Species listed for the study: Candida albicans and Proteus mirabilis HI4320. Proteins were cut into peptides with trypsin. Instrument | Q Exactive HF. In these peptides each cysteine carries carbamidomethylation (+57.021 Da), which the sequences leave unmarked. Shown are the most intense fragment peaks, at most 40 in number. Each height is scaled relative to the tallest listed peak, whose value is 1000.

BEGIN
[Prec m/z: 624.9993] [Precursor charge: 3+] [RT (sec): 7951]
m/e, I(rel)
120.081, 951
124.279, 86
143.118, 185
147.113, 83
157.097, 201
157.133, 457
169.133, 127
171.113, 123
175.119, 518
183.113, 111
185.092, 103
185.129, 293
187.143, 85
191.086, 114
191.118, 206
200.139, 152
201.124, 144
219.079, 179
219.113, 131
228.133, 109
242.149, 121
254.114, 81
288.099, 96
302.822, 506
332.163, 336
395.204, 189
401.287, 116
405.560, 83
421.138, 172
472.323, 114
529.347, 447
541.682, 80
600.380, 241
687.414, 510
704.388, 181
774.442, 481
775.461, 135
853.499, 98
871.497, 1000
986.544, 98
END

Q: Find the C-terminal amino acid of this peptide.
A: The residue is arginine (R).

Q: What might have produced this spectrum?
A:
1. AIM(ox)ASDLGLNPSSAGAIIR	99%

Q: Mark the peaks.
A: {"y1": 175.119, "y3": 401.287, "y4": 472.323, "y5": 529.347, "y6": 600.380, "y7": 687.414, "y8": 774.442, "y9": 871.497, "b2": 185.129, "b3": 332.163, "a2": 157.133, "internal LG-CO": 143.118, "internal PS-CO": 157.097, "internal LG": 171.113, "internal PS": 185.092, "internal M(ox)A-CO": 191.086, "internal LN-CO": 200.139, "internal M(ox)A": 219.079, "internal LN": 228.133, "internal GAI": 242.149, "internal M(ox)ASD": 421.138}

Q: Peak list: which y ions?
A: y1, y3, y4, y5, y6, y7, y8 and y9.

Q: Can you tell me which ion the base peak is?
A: m/z 871.497, ion y9, the last 9 residues (PSSAGAIIR), charge 1+.

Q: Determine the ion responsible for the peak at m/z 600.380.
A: m/z 600.380 = y6; the last 6 residues (AGAIIR), charge 1+.

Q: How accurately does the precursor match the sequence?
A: That is an error of -0.8 ppm, since the calculated m/z is 624.9998.